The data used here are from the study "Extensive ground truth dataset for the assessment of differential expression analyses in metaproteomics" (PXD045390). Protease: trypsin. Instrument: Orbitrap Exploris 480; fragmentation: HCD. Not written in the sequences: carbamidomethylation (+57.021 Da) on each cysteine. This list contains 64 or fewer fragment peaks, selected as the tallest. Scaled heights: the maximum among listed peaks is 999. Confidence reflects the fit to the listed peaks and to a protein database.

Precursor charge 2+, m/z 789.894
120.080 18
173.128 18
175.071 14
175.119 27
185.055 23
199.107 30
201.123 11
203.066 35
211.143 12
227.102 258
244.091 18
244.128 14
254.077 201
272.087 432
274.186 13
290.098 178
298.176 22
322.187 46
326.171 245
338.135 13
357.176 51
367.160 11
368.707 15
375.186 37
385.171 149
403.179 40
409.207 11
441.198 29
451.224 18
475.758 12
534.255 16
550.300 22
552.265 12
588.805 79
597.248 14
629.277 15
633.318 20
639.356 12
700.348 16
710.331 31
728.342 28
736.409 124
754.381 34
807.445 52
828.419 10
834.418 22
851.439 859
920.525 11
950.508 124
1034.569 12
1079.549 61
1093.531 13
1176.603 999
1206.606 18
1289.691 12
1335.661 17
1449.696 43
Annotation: y(1) 175.119, y(2) 322.187, y(3) 451.224, y(4) 550.300, y(6) 754.381, y(7) 851.439, y(8) 950.508, y(8)^2 475.758, y(9) 1079.549, y(10) 1176.603, y(10)^2 588.805, y(11) 1289.691, b(2) 203.066, b(3) 290.098, b(4) 403.179, b(6) 629.277, b(7) 728.342, y(7)-17 834.418, b(2)-18 185.055, b(3)-18 272.087, b(4)-18 385.171, b(7)-18 710.331, a(2) 175.071, a(4) 375.186, a(7) 700.348, internal-SL-28 173.128, internal-PE-28 199.107, internal-SL 201.123, internal-LP 211.143, internal-PE 227.102, internal-SLP 298.176, internal-PEV 326.171, immonium F 120.080
Hits:
1. DSSLPEVPGFVEFR (near certain)
Formula: C72H107N17O23 | Monoisotopic mass: 1577.7726 Da | Explained intensity: 84% | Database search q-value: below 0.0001 | Neutral mass: 1577.773 Da | Residues the ladder does not order: D1-S2, G9-F10